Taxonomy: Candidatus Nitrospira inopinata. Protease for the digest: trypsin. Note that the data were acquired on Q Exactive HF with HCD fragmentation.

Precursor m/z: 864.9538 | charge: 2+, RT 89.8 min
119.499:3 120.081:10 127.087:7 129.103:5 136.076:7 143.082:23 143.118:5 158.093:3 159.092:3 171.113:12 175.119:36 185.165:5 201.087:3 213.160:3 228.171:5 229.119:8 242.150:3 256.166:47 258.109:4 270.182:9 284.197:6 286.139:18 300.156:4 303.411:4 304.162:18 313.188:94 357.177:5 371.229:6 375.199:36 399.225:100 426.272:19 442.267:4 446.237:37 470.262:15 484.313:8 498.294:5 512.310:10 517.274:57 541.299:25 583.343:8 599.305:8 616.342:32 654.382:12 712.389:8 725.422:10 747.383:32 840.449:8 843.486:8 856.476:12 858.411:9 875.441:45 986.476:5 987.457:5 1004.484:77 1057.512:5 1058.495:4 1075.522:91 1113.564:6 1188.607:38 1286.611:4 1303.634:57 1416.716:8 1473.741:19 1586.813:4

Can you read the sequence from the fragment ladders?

Precursor m/z 864.9538 at 2+ works out to 1727.893 Da neutral mass.

Take water plus a proton (19.018) as the start and read the y series from the C-terminus:
y1 175.119: +156.101 = R
y2 304.162: +129.043 = E
y3 375.199: +71.037 = A
y4 446.237: +71.038 = A
y5 517.274: +71.037 = A
y6 616.342: +99.068 = V
y7 747.383: +131.041 = M
y8 875.441: +128.058 = Q
y9 1004.484: +129.043 = E
y10 1075.522: +71.038 = A
y11 1188.607: +113.085 = L/I
y12 1303.634: +115.027 = D
y13 1416.716: +113.082 = L/I
y14 1473.741: +57.025 = G
y15 1586.813: +113.072 = L/I
Remaining mass between the last y ion and MH+: 142.09 = a mass that would fit A + A

b series, N-terminal residue first, counted from a proton (1.007):
b 143.082: +142.075 = a mass that would fit A + A
b 256.166: +113.084 = L/I
b 313.188: +57.022 = G
b 426.272: +113.084 = L/I
b 541.299: +115.027 = D
b 654.382: +113.083 = L/I
b 725.422: +71.040 = A
b 1113.564: +388.142 = a gap (residues unknown)

Partial sequence: <gap 142.075>LGLDLAEQMVAAAER. L stands for leucine or isoleucine, which have the same mass.

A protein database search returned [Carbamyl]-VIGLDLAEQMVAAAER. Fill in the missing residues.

142.075: [Carbamyl]-V, 142.074 by calculation
The whole peptide comes to 1727.888 Da, against 1727.893 measured.

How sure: strong, 90%
Assignments:
175.119 y1
304.162 y2
375.199 y3
446.237 y4
517.274 y5
616.342 y6
747.383 y7
875.441 y8
1004.484 y9
1075.522 y10
1188.607 y11
1303.634 y12
1416.716 y13
1473.741 y14
1586.813 y15
143.082 b1
256.166 b2
313.188 b3
426.272 b4
541.299 b5
654.382 b6
725.422 b7
1113.564 b10
158.093 y1-NH3
858.411 y8-NH3
986.476 y9-H2O
987.457 y9-NH3
1057.512 y10-H2O
1058.495 y10-NH3
1286.611 y12-NH3
228.171 a2
143.118 internal IG-CO
171.113 internal IG
201.087 internal AE
229.119 internal LD
242.150 internal VAA
258.109 internal EQ
284.197 internal IGL
286.139 internal GLD
300.156 internal DLA
399.225 internal IGLD